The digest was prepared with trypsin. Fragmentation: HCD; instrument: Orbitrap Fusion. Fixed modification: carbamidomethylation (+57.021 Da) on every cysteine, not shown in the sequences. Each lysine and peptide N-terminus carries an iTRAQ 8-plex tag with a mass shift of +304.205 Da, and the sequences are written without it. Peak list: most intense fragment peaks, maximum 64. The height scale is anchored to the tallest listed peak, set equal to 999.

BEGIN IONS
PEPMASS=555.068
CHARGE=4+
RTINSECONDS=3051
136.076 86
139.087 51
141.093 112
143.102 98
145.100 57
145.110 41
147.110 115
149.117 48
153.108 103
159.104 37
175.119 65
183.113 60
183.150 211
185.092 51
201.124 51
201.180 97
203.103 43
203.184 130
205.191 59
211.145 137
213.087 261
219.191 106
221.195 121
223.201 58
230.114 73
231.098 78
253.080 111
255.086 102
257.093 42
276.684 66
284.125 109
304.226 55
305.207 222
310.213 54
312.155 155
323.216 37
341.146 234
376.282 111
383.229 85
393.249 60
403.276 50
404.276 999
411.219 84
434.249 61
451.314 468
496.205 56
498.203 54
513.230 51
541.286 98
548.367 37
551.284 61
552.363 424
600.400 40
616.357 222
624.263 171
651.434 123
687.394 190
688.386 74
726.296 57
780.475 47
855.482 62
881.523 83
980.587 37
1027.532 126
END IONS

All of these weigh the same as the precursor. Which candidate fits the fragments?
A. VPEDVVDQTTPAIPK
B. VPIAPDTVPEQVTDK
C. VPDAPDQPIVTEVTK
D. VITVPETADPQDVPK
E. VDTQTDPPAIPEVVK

Chosen: C (VPDAPDQPIVTEVTK). The b and y ion matches total 4 for A, 2 for B, 11 for C, 3 for D and 2 for E.

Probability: 0.99
Peaks accounted for:
y1 451.314
y2 552.363
y2^2 276.684
y3 651.434
y4 780.475
y5 881.523
y6 980.587
b1 404.276
b3 616.357
b4 687.394
b7 1027.532
a1 376.282
PDA internal 284.125
PIV internal 310.213
PDQ internal 341.146
PDAPD internal 496.205
PDAPDQ internal 624.263